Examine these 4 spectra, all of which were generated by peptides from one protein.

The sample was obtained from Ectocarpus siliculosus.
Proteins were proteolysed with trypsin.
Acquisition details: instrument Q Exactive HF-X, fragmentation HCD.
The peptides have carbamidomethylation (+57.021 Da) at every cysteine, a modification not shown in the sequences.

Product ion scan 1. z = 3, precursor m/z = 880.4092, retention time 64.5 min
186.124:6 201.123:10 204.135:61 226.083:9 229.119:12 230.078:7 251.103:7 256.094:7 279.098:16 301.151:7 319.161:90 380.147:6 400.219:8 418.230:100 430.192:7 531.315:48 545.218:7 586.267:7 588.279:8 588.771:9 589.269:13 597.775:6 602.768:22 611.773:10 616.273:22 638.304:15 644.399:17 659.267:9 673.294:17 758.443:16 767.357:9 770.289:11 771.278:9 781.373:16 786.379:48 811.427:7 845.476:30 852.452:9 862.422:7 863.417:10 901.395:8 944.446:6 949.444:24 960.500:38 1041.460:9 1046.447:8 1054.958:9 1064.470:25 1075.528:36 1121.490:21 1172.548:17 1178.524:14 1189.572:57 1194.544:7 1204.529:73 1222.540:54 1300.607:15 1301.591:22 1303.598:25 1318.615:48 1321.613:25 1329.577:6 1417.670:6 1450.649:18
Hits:
  YDTVHGIYDGTVENDDSNLIVDGK (prob. 0.99)
Annotated peaks: 186.124 (y(2)-H2O); 201.123 (internal TV); 204.135 (y(2)); 229.119 (internal VE); 230.078 (internal ND); 251.103 (a(2)); 279.098 (b(2)); 301.151 (y(3)-H2O); 319.161 (y(3)); 380.147 (b(3)); 400.219 (y(4)-H2O); 418.230 (y(4)); 430.192 (internal DSNL); 531.315 (y(5)); 588.279 (a(5)); 602.768 (b(11)-H2O 2+); 611.773 (b(11) 2+); 616.273 (b(5)); 644.399 (y(6)); 673.294 (b(6)); 758.443 (y(7)); 786.379 (b(7)); 845.476 (y(8)); 949.444 (b(8)); 960.500 (y(9)); 1054.958 (b(19) 2+); 1064.470 (b(9)); 1075.528 (y(10)); 1121.490 (b(10)); 1172.548 (y(11)-NH3); 1189.572 (y(11)); 1194.544 (a(11)); 1204.529 (b(11)-H2O); 1222.540 (b(11)); 1300.607 (y(12)-H2O); 1301.591 (y(12)-NH3); 1303.598 (b(12)-H2O); 1318.615 (y(12)); 1321.613 (b(12)); 1450.649 (b(13))

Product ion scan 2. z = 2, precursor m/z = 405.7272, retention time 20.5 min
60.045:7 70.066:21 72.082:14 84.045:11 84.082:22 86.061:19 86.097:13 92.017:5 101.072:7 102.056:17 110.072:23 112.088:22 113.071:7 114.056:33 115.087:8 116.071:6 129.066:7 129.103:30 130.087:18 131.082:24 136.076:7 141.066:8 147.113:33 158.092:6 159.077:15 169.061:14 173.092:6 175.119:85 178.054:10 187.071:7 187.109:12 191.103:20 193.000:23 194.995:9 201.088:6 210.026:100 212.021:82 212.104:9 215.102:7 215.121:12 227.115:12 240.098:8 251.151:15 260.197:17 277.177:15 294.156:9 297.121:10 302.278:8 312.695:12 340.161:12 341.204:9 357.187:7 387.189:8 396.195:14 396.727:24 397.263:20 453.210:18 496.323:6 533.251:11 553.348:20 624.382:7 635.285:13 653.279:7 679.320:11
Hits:
  EGAGVHLK (prob. 0.99)
Annotated peaks: 72.082 (imm. V); 84.045 (imm. E-H2O); 84.082 (imm. K-NH3); 86.097 (imm. L/I); 102.056 (a(1)); 110.072 (imm. H); 129.103 (y(1)-H2O); 130.087 (y(1)-NH3); 147.113 (y(1)); 159.077 (a(2)); 169.061 (b(2)-H2O); 187.071 (b(2)); 240.098 (b(3)-H2O); 260.197 (y(2)); 277.177 (y(5) 2+); 294.156 (internal GVH); 297.121 (b(4)-H2O); 312.695 (y(6) 2+); 341.204 (y(7) 2+); 396.727 (p-H2O 2+); 496.323 (y(4)); 533.251 (b(6)-H2O); 553.348 (y(5)); 624.382 (y(6))

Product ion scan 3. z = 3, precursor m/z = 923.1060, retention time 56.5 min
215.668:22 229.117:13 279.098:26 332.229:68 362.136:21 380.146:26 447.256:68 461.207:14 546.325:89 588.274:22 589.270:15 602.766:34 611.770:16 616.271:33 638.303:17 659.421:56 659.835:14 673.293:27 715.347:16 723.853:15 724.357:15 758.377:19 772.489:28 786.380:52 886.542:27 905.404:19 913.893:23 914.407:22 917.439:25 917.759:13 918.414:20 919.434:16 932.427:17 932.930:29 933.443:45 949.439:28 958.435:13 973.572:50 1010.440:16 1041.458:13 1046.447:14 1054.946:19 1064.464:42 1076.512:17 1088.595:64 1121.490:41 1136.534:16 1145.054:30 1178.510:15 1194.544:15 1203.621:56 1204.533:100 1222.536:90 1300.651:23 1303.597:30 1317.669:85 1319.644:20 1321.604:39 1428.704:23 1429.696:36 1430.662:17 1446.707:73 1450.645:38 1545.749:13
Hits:
  YDTVHGIYDGTVENDDSNLIVDGKK (prob. 0.99)
Annotated peaks: 229.117 (internal VE); 279.098 (b(2)); 332.229 (y(3)); 362.136 (b(3)-H2O); 380.146 (b(3)); 447.256 (y(4)); 461.207 (b(4)-H2O); 546.325 (y(5)); 588.274 (a(5)); 602.766 (b(11)-H2O 2+); 611.770 (b(11) 2+); 616.271 (b(5)); 673.293 (b(6)); 715.347 (y(13)-NH3 2+); 723.853 (y(13) 2+); 724.357 (y(13) 2+ iso1); 772.489 (y(7)); 786.380 (b(7)); 886.542 (y(8)); 917.439 (p-NH3 3+); 949.439 (b(8)); 973.572 (y(9)); 1046.447 (b(9)-H2O); 1054.946 (b(19) 2+); 1064.464 (b(9)); 1076.512 (y(20) 2+); 1088.595 (y(10)); 1121.490 (b(10)); 1136.534 (y(21)-NH3 2+); 1145.054 (y(21) 2+); 1194.544 (a(11)); 1203.621 (y(11)); 1204.533 (b(11)-H2O); 1222.536 (b(11)); 1300.651 (y(12)-NH3); 1303.597 (b(12)-H2O); 1317.669 (y(12)); 1321.604 (b(12)); 1428.704 (y(13)-H2O); 1429.696 (y(13)-NH3); 1446.707 (y(13)); 1450.645 (b(13))

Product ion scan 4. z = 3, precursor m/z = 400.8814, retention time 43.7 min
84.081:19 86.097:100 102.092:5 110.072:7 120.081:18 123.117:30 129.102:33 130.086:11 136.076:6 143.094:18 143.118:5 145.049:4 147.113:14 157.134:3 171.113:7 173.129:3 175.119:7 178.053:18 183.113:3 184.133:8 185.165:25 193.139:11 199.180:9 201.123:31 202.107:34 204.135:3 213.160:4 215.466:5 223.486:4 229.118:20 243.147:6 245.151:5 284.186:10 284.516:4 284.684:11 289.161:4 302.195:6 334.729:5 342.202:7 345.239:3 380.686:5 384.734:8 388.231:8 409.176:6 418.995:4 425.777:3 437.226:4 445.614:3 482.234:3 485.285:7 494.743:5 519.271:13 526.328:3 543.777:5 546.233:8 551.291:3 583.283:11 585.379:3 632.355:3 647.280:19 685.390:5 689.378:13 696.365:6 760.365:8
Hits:
  VLDLITHM(ox)DK (prob. 0.99)
Annotated peaks: 84.081 (imm. K-NH3); 86.097 (imm. L/I); 110.072 (imm. H); 129.102 (y(1)-H2O); 130.086 (y(1)-NH3); 147.113 (y(1)); 185.165 (a(2)); 213.160 (b(2)); 342.202 (internal LDL); 380.686 (y(6) 2+); 409.176 (y(3)); 437.226 (y(7) 2+); 482.234 (y(4)-CH4SO); 494.743 (y(8) 2+); 546.233 (y(4)); 583.283 (y(5)-CH4SO); 647.280 (y(5)); 696.365 (y(6)-CH4SO); 760.365 (y(6))

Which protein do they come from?
Glyceraldehyde-3-phosphate dehydrogenase (Esi_0378_0002, D7FZL5).

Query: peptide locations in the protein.
YDTVHGIYDGTVENDDSNLIVDGK (48-71), YDTVHGIYDGTVENDDSNLIVDGKK (48-72), EGAGVHLK (105-112), VLDLITHMDK (313-322).

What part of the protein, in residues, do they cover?
13% coverage, from 43 of 324 residues.